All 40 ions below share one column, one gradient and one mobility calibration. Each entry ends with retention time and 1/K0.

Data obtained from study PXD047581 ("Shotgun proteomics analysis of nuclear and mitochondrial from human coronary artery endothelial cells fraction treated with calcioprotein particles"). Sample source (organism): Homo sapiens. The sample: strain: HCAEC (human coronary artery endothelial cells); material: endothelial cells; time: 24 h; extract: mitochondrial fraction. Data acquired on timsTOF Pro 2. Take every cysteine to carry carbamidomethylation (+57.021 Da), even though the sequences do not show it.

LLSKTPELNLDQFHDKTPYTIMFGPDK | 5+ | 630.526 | 42.3 min | 0.907
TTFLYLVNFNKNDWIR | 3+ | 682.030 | 46.9 min | 0.909
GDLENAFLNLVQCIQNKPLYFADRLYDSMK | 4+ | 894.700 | 53.4 min | 1.083
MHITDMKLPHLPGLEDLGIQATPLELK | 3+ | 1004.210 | 49.0 min | 1.075
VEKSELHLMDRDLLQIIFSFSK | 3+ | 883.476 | 51.3 min | 0.983
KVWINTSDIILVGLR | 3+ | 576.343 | 44.7 min | 0.855
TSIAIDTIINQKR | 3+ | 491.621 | 27.1 min | 0.820
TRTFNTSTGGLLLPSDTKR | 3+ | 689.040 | 21.9 min | 0.964
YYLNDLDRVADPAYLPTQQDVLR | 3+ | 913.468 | 43.9 min | 1.020
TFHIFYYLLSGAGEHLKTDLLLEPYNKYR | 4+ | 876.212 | 50.0 min | 1.095
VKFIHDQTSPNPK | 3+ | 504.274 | 9.2 min | 0.854
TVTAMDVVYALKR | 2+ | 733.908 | 35.0 min | 1.074
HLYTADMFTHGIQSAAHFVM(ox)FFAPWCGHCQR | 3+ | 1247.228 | 51.0 min | 1.344
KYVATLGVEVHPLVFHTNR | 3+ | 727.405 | 28.8 min | 0.940
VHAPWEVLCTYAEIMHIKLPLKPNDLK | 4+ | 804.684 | 50.6 min | 1.032
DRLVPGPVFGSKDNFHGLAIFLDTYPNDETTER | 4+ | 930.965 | 46.8 min | 1.065
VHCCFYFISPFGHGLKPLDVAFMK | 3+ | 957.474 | 46.8 min | 1.013
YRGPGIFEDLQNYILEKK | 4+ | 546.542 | 43.4 min | 0.841
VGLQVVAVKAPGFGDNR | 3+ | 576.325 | 32.2 min | 0.807
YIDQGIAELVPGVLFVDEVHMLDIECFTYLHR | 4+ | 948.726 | 54.0 min | 1.131
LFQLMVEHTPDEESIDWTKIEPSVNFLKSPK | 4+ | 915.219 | 47.9 min | 1.126
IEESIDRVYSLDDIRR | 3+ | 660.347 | 27.8 min | 0.916
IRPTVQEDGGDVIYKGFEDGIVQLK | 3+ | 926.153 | 40.2 min | 1.032
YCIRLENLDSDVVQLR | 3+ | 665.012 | 38.5 min | 0.832
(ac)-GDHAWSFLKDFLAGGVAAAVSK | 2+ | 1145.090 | 52.5 min | 1.268
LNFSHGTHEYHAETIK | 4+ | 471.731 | 11.5 min | 0.793
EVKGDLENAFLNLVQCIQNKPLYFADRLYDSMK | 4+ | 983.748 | 52.8 min | 1.157
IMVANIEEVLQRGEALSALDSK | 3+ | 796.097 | 48.5 min | 0.936
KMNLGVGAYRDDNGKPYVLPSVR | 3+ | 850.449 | 26.7 min | 0.967
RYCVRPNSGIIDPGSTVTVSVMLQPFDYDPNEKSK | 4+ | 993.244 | 43.1 min | 1.093
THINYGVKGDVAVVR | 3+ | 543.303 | 15.5 min | 0.849
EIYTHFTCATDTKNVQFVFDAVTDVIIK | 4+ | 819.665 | 50.9 min | 1.032
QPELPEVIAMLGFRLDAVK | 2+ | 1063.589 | 52.2 min | 1.322
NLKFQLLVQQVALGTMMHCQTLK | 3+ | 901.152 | 46.8 min | 1.125
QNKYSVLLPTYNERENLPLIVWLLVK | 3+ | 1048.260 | 52.1 min | 1.092
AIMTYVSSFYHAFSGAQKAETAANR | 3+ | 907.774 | 42.3 min | 1.040
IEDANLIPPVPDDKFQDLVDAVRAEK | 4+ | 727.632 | 46.6 min | 0.888
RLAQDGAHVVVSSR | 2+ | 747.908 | 9.2 min | 1.050
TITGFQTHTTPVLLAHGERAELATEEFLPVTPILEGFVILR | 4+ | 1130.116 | 52.1 min | 1.194
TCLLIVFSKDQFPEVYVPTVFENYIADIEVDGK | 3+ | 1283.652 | 53.8 min | 1.211